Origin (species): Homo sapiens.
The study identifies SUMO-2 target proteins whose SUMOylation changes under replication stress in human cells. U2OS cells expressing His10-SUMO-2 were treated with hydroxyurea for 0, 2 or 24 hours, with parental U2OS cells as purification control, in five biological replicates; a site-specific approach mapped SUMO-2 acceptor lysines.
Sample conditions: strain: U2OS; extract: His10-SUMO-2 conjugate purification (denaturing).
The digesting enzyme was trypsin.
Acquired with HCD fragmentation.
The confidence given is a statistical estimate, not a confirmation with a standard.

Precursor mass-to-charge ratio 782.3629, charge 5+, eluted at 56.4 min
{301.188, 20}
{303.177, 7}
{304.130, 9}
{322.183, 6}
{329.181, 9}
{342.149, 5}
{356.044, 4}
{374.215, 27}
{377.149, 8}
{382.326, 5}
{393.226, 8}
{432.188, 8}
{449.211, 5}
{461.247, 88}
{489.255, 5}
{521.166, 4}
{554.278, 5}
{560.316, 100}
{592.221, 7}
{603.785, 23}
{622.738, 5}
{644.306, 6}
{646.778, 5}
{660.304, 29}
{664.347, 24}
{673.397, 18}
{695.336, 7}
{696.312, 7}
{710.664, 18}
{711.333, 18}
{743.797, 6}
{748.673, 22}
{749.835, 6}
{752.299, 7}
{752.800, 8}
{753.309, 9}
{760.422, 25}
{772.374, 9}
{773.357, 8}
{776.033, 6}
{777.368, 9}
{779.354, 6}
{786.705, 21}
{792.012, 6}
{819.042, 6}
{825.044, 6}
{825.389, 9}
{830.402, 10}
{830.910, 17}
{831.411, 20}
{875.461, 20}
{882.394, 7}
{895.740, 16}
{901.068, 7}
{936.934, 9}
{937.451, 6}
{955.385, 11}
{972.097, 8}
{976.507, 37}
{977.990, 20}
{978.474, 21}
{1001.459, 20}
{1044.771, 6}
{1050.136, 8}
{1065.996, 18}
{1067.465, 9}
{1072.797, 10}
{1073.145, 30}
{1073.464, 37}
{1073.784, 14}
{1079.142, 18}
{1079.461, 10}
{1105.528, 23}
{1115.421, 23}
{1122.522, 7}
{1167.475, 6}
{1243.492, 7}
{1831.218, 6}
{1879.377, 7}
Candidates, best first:
1. TGGIGDSRPPSFHPHAGGGSQENLDNDTETDSLVSAQR picked at isotope +1 (60%)
2. TGGIGDSRPPSFHPHAGGGSQ(+0.98)ENLDNDTETDSLVSAQR (25%)
3. none of these (15%)
Species: Homo sapiens; Neutral mass: 3906.778 Da (M+1 peak)
Ion assignments under the best match: 560.316 y5, 461.247 y4, 976.507 y9, 374.215 y3, 760.422 y7, 748.673 b23³⁺, 301.188 a4, 875.461 y8, 673.397 y6, 710.664 b22³⁺, 329.181 b4, 936.934 b20²⁺, 772.374 b15²⁺, 901.068 b27³⁺, 1122.522 b23²⁺, 303.177 y2, 695.336 b14-NH3²⁺